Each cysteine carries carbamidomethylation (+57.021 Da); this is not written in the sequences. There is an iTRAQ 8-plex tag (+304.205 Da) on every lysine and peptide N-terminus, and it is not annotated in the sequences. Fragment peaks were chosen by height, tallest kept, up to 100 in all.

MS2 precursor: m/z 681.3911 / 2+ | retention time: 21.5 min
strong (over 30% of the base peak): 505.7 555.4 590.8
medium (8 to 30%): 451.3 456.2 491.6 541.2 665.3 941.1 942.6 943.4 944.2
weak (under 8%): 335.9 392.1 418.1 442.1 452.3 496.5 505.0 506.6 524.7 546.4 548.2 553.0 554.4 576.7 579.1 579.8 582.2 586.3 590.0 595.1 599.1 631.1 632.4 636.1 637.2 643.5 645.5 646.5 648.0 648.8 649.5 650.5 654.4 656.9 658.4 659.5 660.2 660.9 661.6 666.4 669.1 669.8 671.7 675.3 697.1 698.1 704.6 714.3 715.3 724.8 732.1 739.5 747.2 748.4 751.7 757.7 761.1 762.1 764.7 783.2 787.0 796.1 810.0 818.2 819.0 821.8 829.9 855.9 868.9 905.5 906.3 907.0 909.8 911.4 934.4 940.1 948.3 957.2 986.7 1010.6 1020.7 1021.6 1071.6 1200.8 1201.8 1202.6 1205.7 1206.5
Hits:
- LHDIQVVAY - good, 90%
Modified residues: only the fixed ones | Monoisotopic mass: 1360.7658 Da | Mass error: +1.4 ppm | Share of listed intensity explained: 55% | Bond coverage: 6 of 8 | From protein: NADPH-dependent aldose reductase GRE3 (GRE3, P38715) | Species: Saccharomyces cerevisiae | Precursor neutral mass: 1360.768 Da | Order not fixed by the main ion series: D3-I4, V7-A8
Peak labels:
| m/z | ion |
|---|---|
| 555.4 | b2 |
| 590.8 | b8++ |
| 505.7 | b6++ |
| 456.2 | b5++ |
| 944.2 | y8 |
| 451.3 | y4 |
| 1010.6 | b6 |
| 783.2 | b4 |
| 911.4 | b5 |
| 675.3 | y6-NH3 |
| 452.3 | y4 iso1 |

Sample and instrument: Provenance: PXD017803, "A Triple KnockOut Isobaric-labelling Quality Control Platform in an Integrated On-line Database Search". The sample was prepared from Saccharomyces cerevisiae. Digested with trypsin. Frag. method: CID. Fragment masses are of low resolution, good to about 0.5 m/z.